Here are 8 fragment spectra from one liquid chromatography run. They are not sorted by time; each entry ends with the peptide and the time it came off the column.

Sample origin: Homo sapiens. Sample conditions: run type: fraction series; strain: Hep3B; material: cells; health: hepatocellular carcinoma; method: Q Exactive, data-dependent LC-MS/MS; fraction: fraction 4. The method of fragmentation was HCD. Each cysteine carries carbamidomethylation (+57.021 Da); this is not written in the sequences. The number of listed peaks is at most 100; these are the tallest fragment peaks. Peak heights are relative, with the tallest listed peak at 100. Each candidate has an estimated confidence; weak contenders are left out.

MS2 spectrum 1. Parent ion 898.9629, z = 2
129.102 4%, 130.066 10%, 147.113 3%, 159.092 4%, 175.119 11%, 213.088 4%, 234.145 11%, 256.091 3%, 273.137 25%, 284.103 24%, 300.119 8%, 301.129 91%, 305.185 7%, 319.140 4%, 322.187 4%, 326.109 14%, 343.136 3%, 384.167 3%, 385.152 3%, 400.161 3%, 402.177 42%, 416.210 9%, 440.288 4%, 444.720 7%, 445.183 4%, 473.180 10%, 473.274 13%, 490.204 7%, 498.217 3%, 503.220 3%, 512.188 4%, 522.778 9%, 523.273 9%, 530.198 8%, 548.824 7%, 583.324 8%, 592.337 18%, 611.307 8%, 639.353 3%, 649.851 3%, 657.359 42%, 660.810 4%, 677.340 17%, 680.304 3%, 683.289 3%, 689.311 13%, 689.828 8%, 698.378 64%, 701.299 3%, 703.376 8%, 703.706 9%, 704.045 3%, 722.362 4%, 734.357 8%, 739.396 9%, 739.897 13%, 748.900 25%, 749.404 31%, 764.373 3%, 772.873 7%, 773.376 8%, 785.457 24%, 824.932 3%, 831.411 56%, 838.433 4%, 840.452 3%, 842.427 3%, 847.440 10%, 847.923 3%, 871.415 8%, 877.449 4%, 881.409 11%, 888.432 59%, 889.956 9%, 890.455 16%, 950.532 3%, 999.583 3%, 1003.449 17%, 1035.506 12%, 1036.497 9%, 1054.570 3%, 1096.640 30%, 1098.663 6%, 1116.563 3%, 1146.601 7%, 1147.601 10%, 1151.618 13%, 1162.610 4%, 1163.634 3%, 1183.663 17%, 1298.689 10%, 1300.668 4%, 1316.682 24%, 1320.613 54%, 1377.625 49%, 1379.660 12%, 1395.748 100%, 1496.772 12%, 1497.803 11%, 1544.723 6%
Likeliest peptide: NWTPDSPTIKPSPAASK
How sure: very high, 99%
Matched peaks: [(147.113, "y(1)"), (234.145, "y(2)"), (305.185, "y(3)"), (473.274, "y(5)"), (657.359, "y(7)"), (785.457, "y(8)"), (999.583, "y(10)"), (1096.640, "y(11)"), (548.824, "y(11)²⁺"), (1183.663, "y(12)"), (592.337, "y(12)²⁺"), (1298.689, "y(13)"), (649.851, "y(13)²⁺"), (1395.748, "y(14)"), (698.378, "y(14)²⁺"), (748.900, "y(15)²⁺"), (301.129, "b(2)"), (402.177, "b(3)"), (701.299, "b(6)"), (129.102, "y(1)-H2O"), (639.353, "y(7)-H2O"), (583.324, "y(12)-H2O²⁺"), (739.897, "y(15)-H2O²⁺"), (284.103, "b(2)-NH3"), (384.167, "b(3)-H2O"), (385.152, "b(3)-NH3"), (683.289, "b(6)-H2O"), (273.137, "a(2)"), (889.956, "p-H2O²⁺"), (890.455, "p-NH3²⁺"), (213.088, "int(PD)"), (300.119, "int(PDS)"), (440.288, "int(PTIK)"), (498.217, "int(PDSPT)"), (611.307, "int(PDSPTI)"), (159.092, "imm W"), (749.404, "y(15)²⁺ iso1")]
Recorded at 21.0 min

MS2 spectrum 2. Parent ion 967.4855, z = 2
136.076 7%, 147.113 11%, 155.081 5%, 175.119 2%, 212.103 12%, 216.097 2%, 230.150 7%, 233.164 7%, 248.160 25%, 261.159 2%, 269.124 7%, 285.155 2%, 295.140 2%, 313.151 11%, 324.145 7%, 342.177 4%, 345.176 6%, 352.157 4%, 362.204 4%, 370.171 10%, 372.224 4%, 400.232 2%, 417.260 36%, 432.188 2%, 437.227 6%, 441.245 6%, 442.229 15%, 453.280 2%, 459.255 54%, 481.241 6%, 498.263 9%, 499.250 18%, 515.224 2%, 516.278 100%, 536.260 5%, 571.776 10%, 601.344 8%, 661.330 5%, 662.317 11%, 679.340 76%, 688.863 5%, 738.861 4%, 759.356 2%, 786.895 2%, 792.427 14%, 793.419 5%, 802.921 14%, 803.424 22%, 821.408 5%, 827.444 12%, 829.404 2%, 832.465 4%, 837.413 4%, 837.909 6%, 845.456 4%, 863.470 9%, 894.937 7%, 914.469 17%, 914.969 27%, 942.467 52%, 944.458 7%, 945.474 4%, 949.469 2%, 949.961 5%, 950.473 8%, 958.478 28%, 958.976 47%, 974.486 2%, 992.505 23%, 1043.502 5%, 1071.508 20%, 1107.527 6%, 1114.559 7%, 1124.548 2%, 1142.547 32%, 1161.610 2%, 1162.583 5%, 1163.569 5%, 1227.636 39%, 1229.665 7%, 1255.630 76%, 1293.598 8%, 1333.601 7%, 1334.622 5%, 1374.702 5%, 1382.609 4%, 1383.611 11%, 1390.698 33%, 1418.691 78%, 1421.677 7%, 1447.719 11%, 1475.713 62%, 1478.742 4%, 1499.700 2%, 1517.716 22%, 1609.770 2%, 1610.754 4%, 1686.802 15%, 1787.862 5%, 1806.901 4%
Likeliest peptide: FLRPSPEDEAIYGPNTK
How sure: very high, 99%
Matched peaks: [(147.113, "y(1)"), (248.160, "y(2)"), (362.204, "y(3)"), (459.255, "y(4)"), (516.278, "y(5)"), (679.340, "y(6)"), (792.427, "y(7)"), (863.470, "y(8)"), (992.505, "y(9)"), (1107.527, "y(10)"), (1517.716, "y(14)"), (759.356, "y(14)²⁺"), (837.413, "y(15)²⁺"), (261.159, "b(2)"), (417.260, "b(3)"), (601.344, "b(5)"), (827.444, "b(7)"), (942.467, "b(8)"), (1071.508, "b(9)"), (536.260, "b(9)²⁺"), (1142.547, "b(10)"), (571.776, "b(10)²⁺"), (1255.630, "b(11)"), (1418.691, "b(12)"), (1475.713, "b(13)"), (786.895, "b(14)²⁺"), (1686.802, "b(15)"), (1787.862, "b(16)"), (230.150, "y(2)-H2O"), (345.176, "y(3)-NH3"), (441.245, "y(4)-H2O"), (442.229, "y(4)-NH3"), (498.263, "y(5)-H2O"), (499.250, "y(5)-NH3"), (661.330, "y(6)-H2O"), (662.317, "y(6)-NH3"), (845.456, "y(8)-H2O"), (974.486, "y(9)-H2O"), (1499.700, "y(14)-H2O"), (400.232, "b(3)-NH3"), (1124.548, "b(10)-H2O"), (233.164, "a(2)"), (914.469, "a(8)"), (1227.636, "a(11)"), (1390.698, "a(12)"), (1447.719, "a(13)"), (958.478, "p-H2O²⁺"), (958.976, "p-NH3²⁺"), (155.081, "int(GP)"), (212.103, "int(PN)"), (216.097, "int(NT)"), (269.124, "int(GPN)"), (295.140, "int(PNT-H2O)"), (313.151, "int(PNT)"), (370.171, "int(GPNT)"), (432.188, "int(YGPN)"), (136.076, "imm Y"), (837.909, "y(15)²⁺ iso1")]
Recorded at 23.7 min

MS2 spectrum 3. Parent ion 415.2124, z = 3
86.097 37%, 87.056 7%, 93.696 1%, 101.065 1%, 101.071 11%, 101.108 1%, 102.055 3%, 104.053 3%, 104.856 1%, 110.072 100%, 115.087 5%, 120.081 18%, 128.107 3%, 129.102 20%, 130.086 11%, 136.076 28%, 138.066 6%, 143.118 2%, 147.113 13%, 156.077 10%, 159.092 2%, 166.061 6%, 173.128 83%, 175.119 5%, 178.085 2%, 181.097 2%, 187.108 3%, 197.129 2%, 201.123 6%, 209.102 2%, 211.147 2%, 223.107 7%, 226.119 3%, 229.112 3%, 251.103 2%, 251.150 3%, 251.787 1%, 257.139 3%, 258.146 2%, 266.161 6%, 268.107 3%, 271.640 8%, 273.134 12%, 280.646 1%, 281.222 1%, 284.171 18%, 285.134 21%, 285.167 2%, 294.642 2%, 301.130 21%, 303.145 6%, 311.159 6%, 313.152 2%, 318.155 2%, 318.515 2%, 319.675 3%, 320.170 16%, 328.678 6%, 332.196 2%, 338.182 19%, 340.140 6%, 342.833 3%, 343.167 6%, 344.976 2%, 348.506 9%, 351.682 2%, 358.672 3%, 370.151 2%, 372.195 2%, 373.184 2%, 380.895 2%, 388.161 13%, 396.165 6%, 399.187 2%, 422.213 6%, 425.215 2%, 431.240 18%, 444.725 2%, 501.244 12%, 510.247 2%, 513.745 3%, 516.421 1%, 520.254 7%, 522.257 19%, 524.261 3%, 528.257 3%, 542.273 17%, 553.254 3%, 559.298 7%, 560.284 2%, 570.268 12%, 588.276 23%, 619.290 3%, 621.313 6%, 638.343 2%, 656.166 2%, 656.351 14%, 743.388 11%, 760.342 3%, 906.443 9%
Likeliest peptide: SIHYSPQFHK
How sure: very high, 99%
Matched peaks: [(147.113, "y(1)"), (284.171, "y(2)"), (431.240, "y(3)"), (559.298, "y(4)"), (656.351, "y(5)"), (328.678, "y(5)²⁺"), (743.388, "y(6)"), (372.195, "y(6)²⁺"), (906.443, "y(7)"), (522.257, "y(8)²⁺"), (348.506, "y(8)³⁺"), (201.123, "b(2)"), (338.182, "b(3)"), (501.244, "b(4)"), (588.276, "b(5)"), (294.642, "b(5)²⁺"), (343.167, "b(6)²⁺"), (129.102, "y(1)-H2O"), (130.086, "y(1)-NH3"), (266.161, "y(2)-H2O"), (542.273, "y(4)-NH3"), (271.640, "y(4)-NH3²⁺"), (444.725, "y(7)-H2O²⁺"), (513.745, "y(8)-NH3²⁺"), (320.170, "b(3)-H2O"), (570.268, "b(5)-H2O"), (173.128, "a(2)"), (560.284, "a(5)"), (223.107, "int(YS-CO)"), (226.119, "int(PQ)"), (251.103, "int(YS)"), (251.150, "int(IH)"), (257.139, "int(FH-CO)"), (273.134, "int(HY-CO)"), (285.134, "int(FH)"), (301.130, "int(HY)"), (313.152, "int(SPQ)"), (370.151, "int(HYS-H2O)"), (373.184, "int(PQF)"), (388.161, "int(HYS)"), (510.247, "int(PQFH)"), (86.097, "imm L/I"), (101.071, "imm Q"), (101.108, "imm K"), (110.072, "imm H"), (120.081, "imm F"), (136.076, "imm Y")]
Recorded at 15.2 min

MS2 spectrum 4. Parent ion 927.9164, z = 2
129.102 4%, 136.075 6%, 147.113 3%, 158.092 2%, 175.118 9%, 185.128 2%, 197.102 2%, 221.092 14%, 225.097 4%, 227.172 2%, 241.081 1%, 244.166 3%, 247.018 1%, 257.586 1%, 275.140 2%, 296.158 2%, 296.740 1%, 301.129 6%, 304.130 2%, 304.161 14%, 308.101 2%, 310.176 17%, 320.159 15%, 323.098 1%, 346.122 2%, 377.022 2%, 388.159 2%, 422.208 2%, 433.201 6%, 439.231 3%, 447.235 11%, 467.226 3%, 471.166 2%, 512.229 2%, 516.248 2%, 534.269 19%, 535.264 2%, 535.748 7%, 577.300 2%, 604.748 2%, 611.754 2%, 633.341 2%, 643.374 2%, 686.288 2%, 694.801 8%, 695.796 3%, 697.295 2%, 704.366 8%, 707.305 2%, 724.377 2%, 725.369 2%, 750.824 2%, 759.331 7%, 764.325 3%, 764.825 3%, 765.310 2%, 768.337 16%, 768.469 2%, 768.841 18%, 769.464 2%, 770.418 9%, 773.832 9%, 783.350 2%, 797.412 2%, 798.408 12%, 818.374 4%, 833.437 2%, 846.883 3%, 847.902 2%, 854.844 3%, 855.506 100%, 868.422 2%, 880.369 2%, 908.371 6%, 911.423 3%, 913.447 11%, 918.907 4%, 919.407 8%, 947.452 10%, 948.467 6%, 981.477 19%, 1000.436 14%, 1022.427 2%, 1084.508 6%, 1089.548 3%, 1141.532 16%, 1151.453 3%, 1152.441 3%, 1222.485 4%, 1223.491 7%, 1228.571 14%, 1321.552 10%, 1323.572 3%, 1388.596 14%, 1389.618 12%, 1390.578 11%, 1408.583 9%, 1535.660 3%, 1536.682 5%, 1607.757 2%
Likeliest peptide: YGVFCSGHNEAVSHYK
How sure: very high, 99%
Matched peaks: [(147.113, "y(1)"), (310.176, "y(2)"), (447.235, "y(3)"), (534.269, "y(4)"), (633.341, "y(5)"), (704.366, "y(6)"), (947.452, "y(8)"), (1084.508, "y(9)"), (1141.532, "y(10)"), (1228.571, "y(11)"), (1388.596, "y(12)"), (694.801, "y(12)²⁺"), (1535.660, "y(13)"), (768.337, "y(13)²⁺"), (221.092, "b(2)"), (320.159, "b(3)"), (467.226, "b(4)"), (908.371, "b(8)"), (1022.427, "b(9)"), (1151.453, "b(10)"), (1222.485, "b(11)"), (611.754, "b(11)²⁺"), (1321.552, "b(12)"), (1408.583, "b(13)"), (129.102, "y(1)-H2O"), (516.248, "y(4)-H2O"), (686.288, "y(12)-NH3²⁺"), (759.331, "y(13)-H2O²⁺"), (1390.578, "b(13)-H2O"), (695.796, "b(13)-H2O²⁺"), (764.325, "b(14)-H2O²⁺"), (764.825, "b(14)-NH3²⁺"), (439.231, "a(4)"), (880.369, "a(8)"), (918.907, "p-H2O²⁺"), (919.407, "p-NH3²⁺"), (197.102, "int(SH-CO)"), (225.097, "int(SH)"), (301.129, "int(HY)"), (388.159, "int(SHY)"), (136.075, "imm Y"), (768.841, "y(13)²⁺ iso1")]
Recorded at 18.2 min

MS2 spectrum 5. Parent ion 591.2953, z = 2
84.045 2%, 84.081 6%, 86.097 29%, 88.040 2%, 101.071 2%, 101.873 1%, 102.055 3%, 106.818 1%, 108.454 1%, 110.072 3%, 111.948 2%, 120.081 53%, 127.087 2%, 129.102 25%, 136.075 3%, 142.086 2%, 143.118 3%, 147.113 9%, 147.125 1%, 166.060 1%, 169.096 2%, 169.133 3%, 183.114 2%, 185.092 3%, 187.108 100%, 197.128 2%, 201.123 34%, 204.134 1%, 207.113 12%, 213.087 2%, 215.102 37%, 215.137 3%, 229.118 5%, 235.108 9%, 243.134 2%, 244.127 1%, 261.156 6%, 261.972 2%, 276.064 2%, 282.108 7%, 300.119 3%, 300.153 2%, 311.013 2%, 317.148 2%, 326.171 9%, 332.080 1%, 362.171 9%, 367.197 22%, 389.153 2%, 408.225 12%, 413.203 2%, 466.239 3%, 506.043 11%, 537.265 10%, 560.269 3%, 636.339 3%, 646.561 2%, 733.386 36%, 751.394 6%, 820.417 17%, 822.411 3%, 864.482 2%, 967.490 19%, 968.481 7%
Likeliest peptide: DVFSPVEFNK
How sure: very high, 99%
Matched peaks: [(147.113, "y(1)"), (261.156, "y(2)"), (408.225, "y(3)"), (537.265, "y(4)"), (636.339, "y(5)"), (733.386, "y(6)"), (367.197, "y(6)²⁺"), (820.417, "y(7)"), (967.490, "y(8)"), (215.102, "b(2)"), (362.171, "b(3)"), (129.102, "y(1)-H2O"), (244.127, "y(2)-NH3"), (88.040, "a(1)"), (187.108, "a(2)"), (169.133, "int(PV-CO)"), (185.092, "int(SP)"), (197.128, "int(PV)"), (201.123, "int(VE-CO)"), (207.113, "int(FS-CO)"), (229.118, "int(VE)"), (235.108, "int(FS)"), (326.171, "int(PVE)"), (413.203, "int(SPVE)"), (84.045, "imm E-H2O"), (84.081, "imm K-NH3"), (102.055, "imm E"), (120.081, "imm F")]
Recorded at 33.8 min

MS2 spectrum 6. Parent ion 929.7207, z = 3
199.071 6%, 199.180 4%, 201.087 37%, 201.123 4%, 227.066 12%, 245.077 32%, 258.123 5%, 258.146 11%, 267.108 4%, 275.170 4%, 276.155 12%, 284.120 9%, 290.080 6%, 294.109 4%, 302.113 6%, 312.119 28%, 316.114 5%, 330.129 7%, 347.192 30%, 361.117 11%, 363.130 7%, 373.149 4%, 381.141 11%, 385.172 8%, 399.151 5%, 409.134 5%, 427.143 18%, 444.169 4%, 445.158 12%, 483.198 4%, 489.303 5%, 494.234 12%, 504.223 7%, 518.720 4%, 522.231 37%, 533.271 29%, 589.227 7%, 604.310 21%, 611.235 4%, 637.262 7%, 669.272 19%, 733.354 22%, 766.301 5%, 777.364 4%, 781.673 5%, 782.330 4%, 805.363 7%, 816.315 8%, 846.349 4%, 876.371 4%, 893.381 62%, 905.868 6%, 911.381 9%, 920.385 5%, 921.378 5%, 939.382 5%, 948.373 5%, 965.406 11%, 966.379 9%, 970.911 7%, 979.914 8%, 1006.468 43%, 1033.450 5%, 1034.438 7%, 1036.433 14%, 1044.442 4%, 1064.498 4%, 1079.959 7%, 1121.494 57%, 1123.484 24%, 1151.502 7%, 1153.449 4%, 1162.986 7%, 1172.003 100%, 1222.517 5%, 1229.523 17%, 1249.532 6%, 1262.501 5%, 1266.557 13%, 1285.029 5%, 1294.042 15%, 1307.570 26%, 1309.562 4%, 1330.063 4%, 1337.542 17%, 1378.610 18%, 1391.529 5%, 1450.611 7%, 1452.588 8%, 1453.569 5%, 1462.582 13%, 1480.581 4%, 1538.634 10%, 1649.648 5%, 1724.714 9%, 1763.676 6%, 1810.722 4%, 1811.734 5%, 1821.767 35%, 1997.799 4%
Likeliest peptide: EAEDPSAEHPWCAWDICEAWAEK
How sure: very high, 99%
Matched peaks: [(276.155, "y(2)"), (347.192, "y(3)"), (533.271, "y(4)"), (604.310, "y(5)"), (733.354, "y(6)"), (893.381, "y(7)"), (1006.468, "y(8)"), (1121.494, "y(9)"), (1307.570, "y(10)"), (1378.610, "y(11)"), (1538.634, "y(12)"), (1724.714, "y(13)"), (1821.767, "y(14)"), (911.381, "y(14)²⁺"), (979.914, "y(15)²⁺"), (1044.442, "y(16)²⁺"), (1079.959, "y(17)²⁺"), (1123.484, "y(18)²⁺"), (1172.003, "y(19)²⁺"), (1229.523, "y(20)²⁺"), (1294.042, "y(21)²⁺"), (201.087, "b(2)"), (330.129, "b(3)"), (445.158, "b(4)"), (966.379, "b(9)"), (1480.581, "b(13)"), (258.146, "y(2)-H2O"), (970.911, "y(15)-H2O²⁺"), (1162.986, "y(19)-H2O²⁺"), (1285.029, "y(21)-H2O²⁺"), (312.119, "b(3)-H2O"), (427.143, "b(4)-H2O"), (611.235, "b(6)-H2O"), (948.373, "b(9)-H2O"), (1391.529, "b(12)-H2O"), (1462.582, "b(13)-H2O"), (1763.676, "b(15)-H2O"), (1452.588, "a(13)"), (227.066, "int(ED-H2O)"), (245.077, "int(ED)"), (258.123, "int(AW)"), (267.108, "int(EH)"), (290.080, "int(CE)"), (302.113, "int(WD)"), (316.114, "int(AED)"), (361.117, "int(CEA)"), (373.149, "int(AWD)"), (385.172, "int(PSAE)"), (444.169, "int(PWC)"), (522.231, "int(PSAEH)"), (816.315, "int(PWCAWD)")]
Recorded at 44.2 min

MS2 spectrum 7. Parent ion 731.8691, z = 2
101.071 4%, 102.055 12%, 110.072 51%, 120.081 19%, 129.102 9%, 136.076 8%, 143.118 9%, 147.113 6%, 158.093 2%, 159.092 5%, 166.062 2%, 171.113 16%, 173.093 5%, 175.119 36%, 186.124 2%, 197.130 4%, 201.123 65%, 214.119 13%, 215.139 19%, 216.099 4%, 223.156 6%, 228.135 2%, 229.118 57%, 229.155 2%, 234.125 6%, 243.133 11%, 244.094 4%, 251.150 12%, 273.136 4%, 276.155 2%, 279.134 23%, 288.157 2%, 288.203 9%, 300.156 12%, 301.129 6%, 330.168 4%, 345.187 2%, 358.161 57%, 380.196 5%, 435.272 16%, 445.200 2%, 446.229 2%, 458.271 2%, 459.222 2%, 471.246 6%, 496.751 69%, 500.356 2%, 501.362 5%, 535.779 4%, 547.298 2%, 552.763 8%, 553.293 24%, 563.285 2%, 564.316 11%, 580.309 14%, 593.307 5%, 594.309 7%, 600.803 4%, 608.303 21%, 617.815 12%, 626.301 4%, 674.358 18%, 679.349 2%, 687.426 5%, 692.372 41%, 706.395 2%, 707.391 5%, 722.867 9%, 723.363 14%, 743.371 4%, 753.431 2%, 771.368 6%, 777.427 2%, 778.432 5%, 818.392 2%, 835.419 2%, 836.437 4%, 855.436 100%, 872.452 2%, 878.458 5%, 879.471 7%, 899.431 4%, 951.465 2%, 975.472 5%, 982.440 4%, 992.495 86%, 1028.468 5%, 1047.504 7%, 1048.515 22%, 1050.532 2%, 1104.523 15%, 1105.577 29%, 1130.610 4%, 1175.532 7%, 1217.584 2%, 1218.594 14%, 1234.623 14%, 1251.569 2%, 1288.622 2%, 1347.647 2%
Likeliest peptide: DLELHYQEFIR
How sure: very high, 99%
Matched peaks: [(175.119, "y(1)"), (288.203, "y(2)"), (435.272, "y(3)"), (564.316, "y(4)"), (692.372, "y(5)"), (855.436, "y(6)"), (992.495, "y(7)"), (496.751, "y(7)²⁺"), (1105.577, "y(8)"), (553.293, "y(8)²⁺"), (1234.623, "y(9)"), (617.815, "y(9)²⁺"), (674.358, "y(10)²⁺"), (229.118, "b(2)"), (358.161, "b(3)"), (471.246, "b(4)"), (608.303, "b(5)"), (771.368, "b(6)"), (899.431, "b(7)"), (1028.468, "b(8)"), (1175.532, "b(9)"), (1288.622, "b(10)"), (158.093, "y(1)-NH3"), (975.472, "y(7)-NH3"), (201.123, "a(2)"), (330.168, "a(3)"), (580.309, "a(5)"), (743.371, "a(6)"), (722.867, "p-H2O²⁺"), (723.363, "p-NH3²⁺"), (215.139, "int(LE-CO)"), (223.156, "int(LH-CO)"), (243.133, "int(LE)"), (251.150, "int(LH)"), (273.136, "int(HY-CO)"), (301.129, "int(HY)"), (380.196, "int(ELH)"), (101.071, "imm Q"), (102.055, "imm E"), (110.072, "imm H"), (120.081, "imm F"), (136.076, "imm Y")]
Recorded at 36.4 min

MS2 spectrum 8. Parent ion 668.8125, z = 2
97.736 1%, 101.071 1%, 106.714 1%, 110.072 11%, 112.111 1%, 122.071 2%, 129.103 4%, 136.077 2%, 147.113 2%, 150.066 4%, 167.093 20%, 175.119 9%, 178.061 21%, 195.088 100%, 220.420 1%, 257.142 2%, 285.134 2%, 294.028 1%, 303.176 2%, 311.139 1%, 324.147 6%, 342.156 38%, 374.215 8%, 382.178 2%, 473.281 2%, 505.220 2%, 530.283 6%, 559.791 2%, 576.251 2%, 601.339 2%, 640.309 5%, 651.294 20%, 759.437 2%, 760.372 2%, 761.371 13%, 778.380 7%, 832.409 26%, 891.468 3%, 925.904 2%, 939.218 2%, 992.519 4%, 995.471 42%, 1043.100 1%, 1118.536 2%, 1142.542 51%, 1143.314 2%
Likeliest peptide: GHFYACQVAQR
How sure: very high, 99%
Matched peaks: [(175.119, "y(1)"), (303.176, "y(2)"), (374.215, "y(3)"), (473.281, "y(4)"), (601.339, "y(5)"), (761.371, "y(6)"), (832.409, "y(7)"), (995.471, "y(8)"), (1142.542, "y(9)"), (640.309, "y(10)²⁺"), (195.088, "b(2)"), (342.156, "b(3)"), (505.220, "b(4)"), (576.251, "b(5)"), (324.147, "b(3)-H2O"), (167.093, "a(2)"), (257.142, "int(HF-CO)"), (285.134, "int(HF)"), (311.139, "int(FY)"), (382.178, "int(FYA)"), (101.071, "imm Q"), (110.072, "imm H"), (136.077, "imm Y")]
Recorded at 15.8 min